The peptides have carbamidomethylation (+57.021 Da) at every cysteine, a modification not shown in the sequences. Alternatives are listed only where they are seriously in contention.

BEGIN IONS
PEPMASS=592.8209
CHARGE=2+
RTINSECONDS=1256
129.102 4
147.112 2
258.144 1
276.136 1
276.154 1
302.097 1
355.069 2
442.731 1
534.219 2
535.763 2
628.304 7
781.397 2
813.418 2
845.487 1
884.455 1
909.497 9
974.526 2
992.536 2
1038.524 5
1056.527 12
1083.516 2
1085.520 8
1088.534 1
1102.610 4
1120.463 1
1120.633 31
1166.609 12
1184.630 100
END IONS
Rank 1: KM[Oxidation]KETFKEK, 90%
Modifications: oxidation on M2; Elemental formula: C52H89N13O16S; Monoisotopic mass: 1183.6271 Da; Precursor mass error: +0.1 ppm; Explained intensity: 60%; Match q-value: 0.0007; Measured neutral mass: 1183.627 Da; Residues the ladder does not order: K3-K7
Identified fragments: 129.102 = y1-H2O, 147.112 = y1, 258.144 = y2-H2O, 276.136 = b2, 276.154 = y2, 845.487 = b7-CH4SO, 974.526 = b8-CH4SO, 992.536 = y8-CH4SO, 1038.524 = b8, 1056.527 = y8, 1184.630 = precursor

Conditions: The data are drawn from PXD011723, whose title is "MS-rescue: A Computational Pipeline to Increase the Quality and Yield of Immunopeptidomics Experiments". Organism of origin: Homo sapiens. Conditions of this sample: strain: Jurkat; material: cells; health: T-cell acute lymphoblastic leukemia; treatment: lysis with sodium deoxycholate; dose: 0.25% (w/v); extract: HLA class I immunoprecipitation (W6/32); fraction: pooled even fractions. Measurement was carried out with no protease digestion. Mass spectrometer used: Orbitrap Fusion Lumos.